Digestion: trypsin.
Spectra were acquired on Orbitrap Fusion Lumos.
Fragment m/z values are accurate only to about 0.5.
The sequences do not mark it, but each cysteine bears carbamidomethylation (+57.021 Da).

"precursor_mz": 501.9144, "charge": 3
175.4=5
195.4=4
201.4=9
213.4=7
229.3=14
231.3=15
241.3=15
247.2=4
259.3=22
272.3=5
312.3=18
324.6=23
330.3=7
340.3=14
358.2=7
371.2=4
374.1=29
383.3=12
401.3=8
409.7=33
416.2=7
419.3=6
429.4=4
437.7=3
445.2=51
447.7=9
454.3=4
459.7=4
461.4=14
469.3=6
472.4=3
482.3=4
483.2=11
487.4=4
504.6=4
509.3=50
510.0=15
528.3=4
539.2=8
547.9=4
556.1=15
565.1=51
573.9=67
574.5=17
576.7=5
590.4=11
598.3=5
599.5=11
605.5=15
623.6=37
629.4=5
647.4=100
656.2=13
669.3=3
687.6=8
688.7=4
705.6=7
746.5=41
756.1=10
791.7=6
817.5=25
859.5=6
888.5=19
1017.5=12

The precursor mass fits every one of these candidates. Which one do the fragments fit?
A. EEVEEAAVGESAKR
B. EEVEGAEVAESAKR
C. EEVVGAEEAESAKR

A
The matched b and y ions number 20 for A, 14 for B and 10 for C.

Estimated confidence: 99%
Fragment matches: 231.3 y4²⁺; 259.3 b2; 340.3 b3-H2O or y10³⁺; 358.2 b3; 374.1 y7²⁺ or y3; 383.3 y11³⁺; 409.7 y8²⁺; 429.4 b8²⁺; 445.2 y9²⁺; 461.4 y4; 469.3 b4-H2O; 509.3 y10²⁺; 573.9 y11²⁺; 590.4 y5; 598.3 b5-H2O; 623.6 y12²⁺; 629.4 y6-H2O; 647.4 y6; 669.3 b6-H2O; 746.5 y7; 817.5 y8; 888.5 y9; 1017.5 y10